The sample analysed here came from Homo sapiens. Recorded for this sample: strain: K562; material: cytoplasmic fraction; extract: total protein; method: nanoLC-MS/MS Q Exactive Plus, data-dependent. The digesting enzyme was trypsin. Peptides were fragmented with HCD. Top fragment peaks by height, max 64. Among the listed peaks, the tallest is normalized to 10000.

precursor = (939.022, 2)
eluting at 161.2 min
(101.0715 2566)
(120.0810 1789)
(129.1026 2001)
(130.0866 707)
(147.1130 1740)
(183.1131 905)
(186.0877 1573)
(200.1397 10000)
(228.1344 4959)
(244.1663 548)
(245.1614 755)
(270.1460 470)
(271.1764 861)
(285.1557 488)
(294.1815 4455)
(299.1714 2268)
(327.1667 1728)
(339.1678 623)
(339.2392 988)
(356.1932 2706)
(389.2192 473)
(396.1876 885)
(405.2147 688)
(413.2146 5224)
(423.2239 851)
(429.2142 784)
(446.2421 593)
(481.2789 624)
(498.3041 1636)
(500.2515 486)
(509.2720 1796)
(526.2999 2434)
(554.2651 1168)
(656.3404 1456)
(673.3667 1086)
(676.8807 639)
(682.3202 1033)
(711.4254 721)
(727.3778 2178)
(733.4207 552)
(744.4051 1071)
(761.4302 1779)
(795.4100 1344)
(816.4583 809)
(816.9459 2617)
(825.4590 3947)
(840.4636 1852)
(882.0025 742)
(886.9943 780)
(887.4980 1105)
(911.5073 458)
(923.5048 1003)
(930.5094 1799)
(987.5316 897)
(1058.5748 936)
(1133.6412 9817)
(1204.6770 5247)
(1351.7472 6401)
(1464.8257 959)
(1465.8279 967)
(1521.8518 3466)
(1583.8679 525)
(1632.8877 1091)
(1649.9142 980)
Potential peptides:
#1 NIQGLFAPLKLQMEFK (0.99)
PTMs: none | Monoisotopic mass: 1876.0281 Da | Explained intensity: 87% | Bond coverage: 14 of 15 | Source protein: Proteasome maturation protein (POMP, Q9Y244) | Position in protein: 69-84 | Protein's organism: Homo sapiens | Order not shown by the fragments: P8-L9
Interpreted peaks:
(101.0715 2566) = imm Q
(120.0810 1789) = imm F
(129.1026 2001) = y1-H2O
(130.0866 707) = y1-NH3
(147.1130 1740) = y1
(183.1131 905) = ?
(186.0877 1573) = QG internal
(200.1397 10000) = a2
(228.1344 4959) = b2
(244.1663 548) = ?
(245.1614 755) = ?
(270.1460 470) = ?
(271.1764 861) = ?
(285.1557 488) = ?
(294.1815 4455) = y2
(299.1714 2268) = IQG internal
(327.1667 1728) = ?
(339.1678 623) = b3-NH3
(339.2392 988) = PLK internal
(356.1932 2706) = b3
(389.2192 473) = GLFA internal
(396.1876 885) = b4-NH3
(405.2147 688) = y3-H2O
(413.2146 5224) = b4
(423.2239 851) = y3
(429.2142 784) = ?
(446.2421 593) = QGLF internal
(481.2789 624) = ?
(498.3041 1636) = a5
(500.2515 486) = ?
(509.2720 1796) = b5-NH3
(526.2999 2434) = b5
(554.2651 1168) = y4
(656.3404 1456) = b6-NH3
(673.3667 1086) = b6
(676.8807 639) = ?
(682.3202 1033) = y5
(711.4254 721) = PLKLQM internal
(727.3778 2178) = b7-NH3
(733.4207 552) = ?
(744.4051 1071) = b7
(761.4302 1779) = y13++
(795.4100 1344) = y6
(816.4583 809) = y14-H2O++
(816.9459 2617) = y14-NH3++
(825.4590 3947) = y14++
(840.4636 1852) = ?
(882.0025 742) = y15++
(886.9943 780) = ?
(887.4980 1105) = ?
(911.5073 458) = ?
(923.5048 1003) = y7
(930.5094 1799) = parent-NH3++
(987.5316 897) = ?
(1058.5748 936) = ?
(1133.6412 9817) = y9
(1204.6770 5247) = y10
(1351.7472 6401) = y11
(1464.8257 959) = y12
(1465.8279 967) = y12 iso1
(1521.8518 3466) = y13
(1583.8679 525) = b14
(1632.8877 1091) = y14-NH3
(1649.9142 980) = y14